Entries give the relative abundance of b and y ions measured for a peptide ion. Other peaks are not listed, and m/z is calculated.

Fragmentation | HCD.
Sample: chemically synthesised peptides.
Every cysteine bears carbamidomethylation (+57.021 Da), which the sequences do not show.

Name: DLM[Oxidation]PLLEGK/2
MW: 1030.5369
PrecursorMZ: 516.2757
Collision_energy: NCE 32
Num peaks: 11
147.113 3 y1
204.134 15 y2
229.118 22 b2
328.703 3 y6^2
333.177 13 y3
376.154 13 b3
402.220 12 y7^2
446.261 17 y4
559.345 7 y5
656.398 100 y6
803.433 15 y7

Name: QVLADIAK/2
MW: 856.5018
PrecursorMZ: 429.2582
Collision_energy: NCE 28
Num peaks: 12
147.113 24 y1
218.150 27 y2
228.134 12 b2
315.695 34 y6^2
331.234 29 y3
341.218 2 b3
446.261 41 y4
517.298 91 y5
527.282 1 b5
630.382 100 y6
711.404 1 b7
729.451 6 y7

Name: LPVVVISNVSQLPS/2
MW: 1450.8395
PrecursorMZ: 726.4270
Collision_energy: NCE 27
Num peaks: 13
203.103 100 y2
211.144 2 b2
310.213 1 b3
316.187 9 y3
409.281 3 b4
508.349 9 b5
621.433 6 b6
708.465 2 b7
822.508 9 b8
921.577 13 b9
1008.609 3 b10
1136.667 14 b11
1249.751 13 b12

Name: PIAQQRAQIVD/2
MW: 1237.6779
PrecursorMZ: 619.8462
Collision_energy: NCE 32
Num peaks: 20
134.045 3 y1
211.144 35 b2
233.113 13 y2
282.181 14 b3
346.197 2 y3
347.703 2 b6^2
383.222 6 b7^2
410.240 4 b4
447.251 100 b8^2
503.793 56 b9^2
553.327 10 b10^2
694.399 5 b6
701.394 6 y6
765.437 5 b7
829.453 9 y7
893.495 25 b8
957.511 14 y8
1006.579 19 b9
1028.548 74 y9
1141.632 14 y10

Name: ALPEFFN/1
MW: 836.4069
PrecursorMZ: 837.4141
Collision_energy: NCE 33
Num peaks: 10
133.061 9 y1
185.128 6 b2
280.129 24 y2
282.181 5 b3
411.224 10 b4
427.198 32 y3
558.292 11 b5
653.293 100 y5
705.361 3 b6
766.377 3 y6

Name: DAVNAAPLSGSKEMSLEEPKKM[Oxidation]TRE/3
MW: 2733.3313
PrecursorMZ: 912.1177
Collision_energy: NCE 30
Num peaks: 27
148.060 2 y1
187.071 17 b2
286.140 14 b3
400.183 7 b4
405.209 3 y3
471.220 26 b5
517.769 2 y8^2
542.257 9 b6
552.245 3 y4
680.340 3 y5
682.348 2 y11^2
747.868 1 y12^2
812.389 2 y13^2
876.437 2 y14^2
905.487 12 y7
919.953 2 y15^2
948.464 8 y16^2
991.980 12 y17^2
1034.530 4 y8
1048.522 6 y18^2
1092.054 2 b21^2
1097.048 100 y19^2
1132.567 23 y20^2
1163.573 3 y9
1168.085 8 y21^2
1225.107 12 y22^2
1363.689 2 y11